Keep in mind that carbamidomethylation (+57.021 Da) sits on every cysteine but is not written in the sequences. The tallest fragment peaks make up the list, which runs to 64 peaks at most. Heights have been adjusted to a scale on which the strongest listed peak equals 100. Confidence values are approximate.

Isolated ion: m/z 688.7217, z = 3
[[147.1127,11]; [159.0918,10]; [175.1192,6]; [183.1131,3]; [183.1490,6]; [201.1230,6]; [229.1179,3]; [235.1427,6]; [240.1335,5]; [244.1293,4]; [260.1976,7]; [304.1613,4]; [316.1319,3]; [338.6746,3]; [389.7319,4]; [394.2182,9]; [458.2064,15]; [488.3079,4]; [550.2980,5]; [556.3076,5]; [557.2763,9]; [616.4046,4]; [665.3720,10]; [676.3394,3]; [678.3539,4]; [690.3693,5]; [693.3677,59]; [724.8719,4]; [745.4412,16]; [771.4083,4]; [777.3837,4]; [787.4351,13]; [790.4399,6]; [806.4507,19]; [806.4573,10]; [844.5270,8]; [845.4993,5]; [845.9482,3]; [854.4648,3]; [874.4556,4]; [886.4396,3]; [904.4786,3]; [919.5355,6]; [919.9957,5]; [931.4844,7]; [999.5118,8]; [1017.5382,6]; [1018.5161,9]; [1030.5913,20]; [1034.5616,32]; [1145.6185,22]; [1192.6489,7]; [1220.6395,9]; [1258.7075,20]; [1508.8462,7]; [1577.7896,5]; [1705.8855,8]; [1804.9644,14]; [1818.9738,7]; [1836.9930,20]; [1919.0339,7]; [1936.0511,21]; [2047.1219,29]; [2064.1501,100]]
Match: KVEQAHIIDWVEKEVIK, 0.99
PTMs: none
Molecular formula: C95H154N24O27
Calculated mass: 2063.1415 Da
Precursor error: +0.8 ppm
Bond coverage: 15 of 16
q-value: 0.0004
Source protein: ATP synthase subunit b (NEMVEDRAFT_v1g203782, A7RXX3)
Precursor neutral mass: 2063.143 Da
Residues the ladder does not order: E3-Q4
Explained peaks:
mz,ion
147.1127,y1
159.0918,W immonium
201.1230,internal VE-CO
229.1179,internal VE
260.1976,y2
338.6746,b6-NH3++
488.3079,y4
556.3076,b5
616.4046,y5
665.3720,a6
676.3394,b6-NH3
693.3677,b6
745.4412,y6
790.4399,y13++
806.4507,b7
919.5355,b8
1017.5382,b9-NH3
1030.5913,y8
1034.5616,b9
1145.6185,y9
1192.6489,a10
1220.6395,b10
1258.7075,y10
1508.8462,y12
1705.8855,b14
1804.9644,b15
1818.9738,y15-H2O
1836.9930,y15
1919.0339,y16-NH3
1936.0511,y16
2064.1501,prec

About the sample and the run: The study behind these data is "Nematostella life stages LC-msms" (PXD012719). Organism of origin: Nematostella vectensis. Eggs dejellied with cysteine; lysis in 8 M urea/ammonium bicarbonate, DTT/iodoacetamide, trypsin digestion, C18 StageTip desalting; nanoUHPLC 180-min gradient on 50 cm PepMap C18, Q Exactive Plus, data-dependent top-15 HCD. Proteolysis: trypsin. Fragment peaks have been charge-reduced to 1+ wherever their charge could be determined.